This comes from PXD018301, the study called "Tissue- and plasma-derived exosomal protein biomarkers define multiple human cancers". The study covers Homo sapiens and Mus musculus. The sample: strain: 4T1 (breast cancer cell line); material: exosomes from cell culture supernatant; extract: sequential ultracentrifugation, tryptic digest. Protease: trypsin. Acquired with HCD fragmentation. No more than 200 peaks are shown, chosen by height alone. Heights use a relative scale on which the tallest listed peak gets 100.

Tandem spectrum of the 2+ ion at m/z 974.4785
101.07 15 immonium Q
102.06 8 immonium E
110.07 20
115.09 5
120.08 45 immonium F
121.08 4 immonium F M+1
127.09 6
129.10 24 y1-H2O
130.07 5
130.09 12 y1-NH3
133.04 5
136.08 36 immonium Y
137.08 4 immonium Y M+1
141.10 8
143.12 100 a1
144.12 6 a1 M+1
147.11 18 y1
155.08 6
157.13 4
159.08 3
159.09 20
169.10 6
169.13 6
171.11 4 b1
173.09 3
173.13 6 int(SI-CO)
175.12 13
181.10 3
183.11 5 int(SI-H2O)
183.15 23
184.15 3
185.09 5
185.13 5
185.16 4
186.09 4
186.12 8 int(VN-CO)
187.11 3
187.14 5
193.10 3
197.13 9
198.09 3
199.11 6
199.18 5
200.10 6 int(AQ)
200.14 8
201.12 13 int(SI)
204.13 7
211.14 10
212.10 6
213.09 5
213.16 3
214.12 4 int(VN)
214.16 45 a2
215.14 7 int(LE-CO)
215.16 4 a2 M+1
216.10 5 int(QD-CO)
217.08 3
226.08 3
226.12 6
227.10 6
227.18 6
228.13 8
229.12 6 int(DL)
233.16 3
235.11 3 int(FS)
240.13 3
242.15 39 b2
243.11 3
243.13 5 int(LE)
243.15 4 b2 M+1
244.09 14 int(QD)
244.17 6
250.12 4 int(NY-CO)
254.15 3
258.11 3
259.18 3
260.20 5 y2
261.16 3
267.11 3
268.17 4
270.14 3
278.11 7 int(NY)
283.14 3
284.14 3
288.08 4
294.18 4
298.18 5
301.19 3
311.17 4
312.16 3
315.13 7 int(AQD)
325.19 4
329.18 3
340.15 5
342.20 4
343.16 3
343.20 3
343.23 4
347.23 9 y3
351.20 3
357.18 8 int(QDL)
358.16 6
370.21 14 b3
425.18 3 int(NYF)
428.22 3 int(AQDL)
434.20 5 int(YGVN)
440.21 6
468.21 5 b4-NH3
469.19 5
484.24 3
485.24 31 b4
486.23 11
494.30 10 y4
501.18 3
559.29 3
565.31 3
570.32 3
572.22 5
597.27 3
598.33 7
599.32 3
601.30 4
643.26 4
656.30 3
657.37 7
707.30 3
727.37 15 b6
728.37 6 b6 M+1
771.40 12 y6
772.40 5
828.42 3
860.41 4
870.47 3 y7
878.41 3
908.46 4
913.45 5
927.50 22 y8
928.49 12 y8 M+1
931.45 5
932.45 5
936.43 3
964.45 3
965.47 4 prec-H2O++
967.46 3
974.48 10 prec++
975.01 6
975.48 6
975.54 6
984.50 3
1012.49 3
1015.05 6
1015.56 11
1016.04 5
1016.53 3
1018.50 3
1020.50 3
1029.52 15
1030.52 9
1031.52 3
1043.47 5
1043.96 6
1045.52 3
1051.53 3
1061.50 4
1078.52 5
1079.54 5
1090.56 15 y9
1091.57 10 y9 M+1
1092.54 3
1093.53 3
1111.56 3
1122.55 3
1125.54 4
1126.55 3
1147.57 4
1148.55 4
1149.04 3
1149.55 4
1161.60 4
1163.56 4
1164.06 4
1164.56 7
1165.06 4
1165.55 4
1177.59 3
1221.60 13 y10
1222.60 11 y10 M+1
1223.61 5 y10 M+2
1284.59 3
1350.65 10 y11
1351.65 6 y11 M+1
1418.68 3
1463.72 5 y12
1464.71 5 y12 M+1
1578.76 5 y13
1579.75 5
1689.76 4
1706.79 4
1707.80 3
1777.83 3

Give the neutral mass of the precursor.
It comes to 1946.942 Da, via (m/z − 1.00728) × 2.

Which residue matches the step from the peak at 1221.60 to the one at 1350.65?
A residue mass of 129.04, that of glutamate (E), matches the observed gap of 129.05.

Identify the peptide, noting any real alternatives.
(cam)-IAQDLEMYGVNYFSIK
Conf.: highly likely

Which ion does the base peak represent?
m/z 143.12 is a1: the first residue (I), charge 1+, minus CO.

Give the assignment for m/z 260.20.
m/z: 260.20 | Ion: y2 | Description: the last 2 residues (IK), charge 1+

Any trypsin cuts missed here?
No, none.